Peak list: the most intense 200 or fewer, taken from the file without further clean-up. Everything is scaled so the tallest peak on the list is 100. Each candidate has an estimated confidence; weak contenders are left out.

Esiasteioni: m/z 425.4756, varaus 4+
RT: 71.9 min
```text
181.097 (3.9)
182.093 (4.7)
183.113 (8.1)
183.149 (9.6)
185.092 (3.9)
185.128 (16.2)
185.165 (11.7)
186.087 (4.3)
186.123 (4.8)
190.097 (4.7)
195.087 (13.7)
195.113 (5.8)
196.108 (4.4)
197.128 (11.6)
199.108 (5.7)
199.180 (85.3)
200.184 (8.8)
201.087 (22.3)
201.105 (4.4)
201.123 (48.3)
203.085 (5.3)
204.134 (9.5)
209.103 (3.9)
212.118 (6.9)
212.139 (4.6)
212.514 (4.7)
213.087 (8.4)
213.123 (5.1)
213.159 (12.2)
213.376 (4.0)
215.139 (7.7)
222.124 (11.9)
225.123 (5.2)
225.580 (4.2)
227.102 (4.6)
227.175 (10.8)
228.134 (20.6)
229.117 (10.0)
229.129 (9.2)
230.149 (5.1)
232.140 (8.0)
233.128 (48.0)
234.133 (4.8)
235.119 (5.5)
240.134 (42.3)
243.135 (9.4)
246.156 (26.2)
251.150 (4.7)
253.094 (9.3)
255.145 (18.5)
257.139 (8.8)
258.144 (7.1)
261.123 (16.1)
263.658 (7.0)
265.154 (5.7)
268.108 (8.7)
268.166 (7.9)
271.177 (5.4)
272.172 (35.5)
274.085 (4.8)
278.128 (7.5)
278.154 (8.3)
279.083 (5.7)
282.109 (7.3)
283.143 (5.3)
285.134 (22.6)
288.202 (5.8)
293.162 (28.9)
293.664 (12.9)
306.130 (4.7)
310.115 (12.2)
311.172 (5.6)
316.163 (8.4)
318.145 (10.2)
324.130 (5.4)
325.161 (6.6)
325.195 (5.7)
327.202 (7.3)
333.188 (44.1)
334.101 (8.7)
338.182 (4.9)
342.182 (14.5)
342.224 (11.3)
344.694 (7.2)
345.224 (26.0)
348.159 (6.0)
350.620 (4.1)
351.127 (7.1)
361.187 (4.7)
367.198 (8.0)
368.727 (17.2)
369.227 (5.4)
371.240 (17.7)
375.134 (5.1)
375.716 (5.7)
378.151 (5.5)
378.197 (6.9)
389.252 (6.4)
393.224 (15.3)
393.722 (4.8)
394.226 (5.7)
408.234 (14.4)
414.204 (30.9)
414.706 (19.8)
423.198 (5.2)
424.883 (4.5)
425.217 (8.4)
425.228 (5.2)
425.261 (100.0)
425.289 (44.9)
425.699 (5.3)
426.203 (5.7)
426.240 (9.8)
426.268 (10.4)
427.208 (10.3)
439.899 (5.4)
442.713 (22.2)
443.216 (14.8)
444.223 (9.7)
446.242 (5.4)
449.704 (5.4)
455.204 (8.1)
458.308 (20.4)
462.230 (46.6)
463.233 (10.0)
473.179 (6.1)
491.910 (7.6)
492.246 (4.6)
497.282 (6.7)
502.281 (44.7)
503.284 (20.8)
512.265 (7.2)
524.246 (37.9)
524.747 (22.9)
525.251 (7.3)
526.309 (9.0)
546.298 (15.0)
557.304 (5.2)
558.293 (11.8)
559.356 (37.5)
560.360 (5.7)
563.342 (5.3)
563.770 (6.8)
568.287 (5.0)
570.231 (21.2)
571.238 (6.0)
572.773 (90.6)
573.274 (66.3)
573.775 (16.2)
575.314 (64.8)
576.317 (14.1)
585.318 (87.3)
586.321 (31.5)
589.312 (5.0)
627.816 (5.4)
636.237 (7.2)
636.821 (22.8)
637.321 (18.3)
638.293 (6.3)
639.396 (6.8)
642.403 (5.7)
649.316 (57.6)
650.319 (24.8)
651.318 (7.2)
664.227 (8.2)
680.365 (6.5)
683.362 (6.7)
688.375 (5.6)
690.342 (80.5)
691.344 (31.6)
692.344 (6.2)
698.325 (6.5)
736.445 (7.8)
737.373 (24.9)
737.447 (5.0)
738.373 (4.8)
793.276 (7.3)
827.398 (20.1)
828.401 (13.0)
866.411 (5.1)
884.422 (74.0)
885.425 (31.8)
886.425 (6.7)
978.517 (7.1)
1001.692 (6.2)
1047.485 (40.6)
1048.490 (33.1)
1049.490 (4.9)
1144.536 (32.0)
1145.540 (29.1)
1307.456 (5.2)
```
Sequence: LIAEKPYGHDLESAR, very high
Mods: none; Elemental formula: C75H119N21O24; Calculated mass: 1697.8737 Da; Precursor mass error: -0.2 ppm; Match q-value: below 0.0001; Protein match: Glucose-6-phosphate 1-dehydrogenase (zwf, Q8KBB6); Location: 155-169; Species: Chlorobaculum tepidum; Precursor neutral mass: 1697.873 Da
Ion assignments:
246.156  y2
333.188  y3
462.230  y4
575.314  y5
690.342  y6
827.398  y7
414.204  y7++
884.422  y8
442.713  y8++
1047.485  y9
524.246  y9++
1144.536  y10
572.773  y10++
636.821  y11++
227.175  b2
408.234  b7++
229.129  y2-NH3
316.163  y3-NH3
444.223  y4-H2O
557.304  y5-H2O
558.293  y5-NH3
866.411  y8-H2O
563.770  y10-H2O++
627.816  y11-H2O++
199.180  a2
185.128  internal IA
195.087  internal GH
201.087  internal AE
201.123  internal DL-CO
215.139  internal LE-CO
225.123  internal LE-H2O
229.117  internal DL
230.149  internal EK-CO
233.128  internal PY-CO
240.134  internal EK-H2O
243.135  internal LE
253.094  internal HD
258.144  internal EK
261.123  internal PY
310.115  internal GHD
318.145  internal PYG
423.198  internal GHDL
446.242  internal KPYG
455.204  internal PYGH
473.179  internal YGHD
570.231  internal PYGHD
200.184  a2 iso1
234.133  internal PY-CO iso1
414.706  y7++ iso1
443.216  y8++ iso1
463.233  y4 iso1
524.747  y9++ iso1
525.251  y9++ iso2
571.238  internal PYGHD iso1
573.274  y10++ iso1
573.775  y10++ iso2
576.317  y5 iso1
637.321  y11++ iso1
691.344  y6 iso1
692.344  y6 iso2
828.401  y7 iso1
885.425  y8 iso1
886.425  y8 iso2
1048.490  y9 iso1
1049.490  y9 iso2
1145.540  y10 iso1

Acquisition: The origin of the sample is Chlorobaculum tepidum TLS. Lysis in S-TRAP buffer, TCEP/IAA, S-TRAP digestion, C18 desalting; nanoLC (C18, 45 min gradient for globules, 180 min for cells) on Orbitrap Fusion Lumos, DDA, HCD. Sample conditions: material: whole cell lysate; time: 20 hours post incubation. Cleaved with trypsin. Fragment ions were generated by HCD.